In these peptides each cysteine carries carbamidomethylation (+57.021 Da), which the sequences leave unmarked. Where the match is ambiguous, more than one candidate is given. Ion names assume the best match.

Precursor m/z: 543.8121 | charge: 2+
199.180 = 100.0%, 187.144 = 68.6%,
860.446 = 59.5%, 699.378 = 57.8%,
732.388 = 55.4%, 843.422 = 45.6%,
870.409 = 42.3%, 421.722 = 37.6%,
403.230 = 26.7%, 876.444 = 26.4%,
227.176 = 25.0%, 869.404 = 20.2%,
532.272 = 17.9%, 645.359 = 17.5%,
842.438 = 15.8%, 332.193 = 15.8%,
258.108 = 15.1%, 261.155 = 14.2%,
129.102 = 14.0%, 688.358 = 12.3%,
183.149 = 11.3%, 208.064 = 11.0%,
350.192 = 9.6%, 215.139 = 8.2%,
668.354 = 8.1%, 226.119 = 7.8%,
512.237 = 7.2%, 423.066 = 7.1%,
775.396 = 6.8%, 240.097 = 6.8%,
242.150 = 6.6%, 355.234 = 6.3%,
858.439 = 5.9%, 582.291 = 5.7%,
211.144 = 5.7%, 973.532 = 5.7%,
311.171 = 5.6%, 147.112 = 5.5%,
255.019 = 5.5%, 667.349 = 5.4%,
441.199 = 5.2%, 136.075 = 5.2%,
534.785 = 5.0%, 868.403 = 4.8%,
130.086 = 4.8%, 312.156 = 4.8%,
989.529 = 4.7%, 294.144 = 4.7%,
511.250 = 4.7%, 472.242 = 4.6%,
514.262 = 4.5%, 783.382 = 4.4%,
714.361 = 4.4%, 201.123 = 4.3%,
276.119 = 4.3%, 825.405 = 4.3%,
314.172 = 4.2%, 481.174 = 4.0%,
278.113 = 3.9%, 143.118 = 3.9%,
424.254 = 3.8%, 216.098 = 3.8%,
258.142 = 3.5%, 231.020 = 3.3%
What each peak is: 199.180 [a2], 860.446 [y8], 732.388 [y7], 843.422 [y8-NH3], 421.722 [y8-H2O²⁺], 403.230 [y4], 227.176 [b2], 532.272 [y5], 645.359 [y6], 842.438 [y8-H2O], 332.193 [y3], 261.155 [y2], 129.102 [y1-H2O], 242.150 [internal IQ], 355.234 [b3], 973.532 [y9], 147.112 [y1], 130.086 [y1-NH3], 514.262 [y5-H2O], 201.123 [internal SL], 314.172 [internal LEA], 424.254 [b4-H2O], 216.098 [internal QS]
Candidate sequences:
1. LIQSLEAANK, almost certain, 99%
Modified residues: none; Precursor error: +1.4 ppm; Cleavages seen: 9 of 9; Protein's organism: Homo sapiens; Neutral mass: 1085.610 Da; Residues the ladder does not order: none

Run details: Source species: Homo sapiens. For these spectra the fragmentation method was HCD.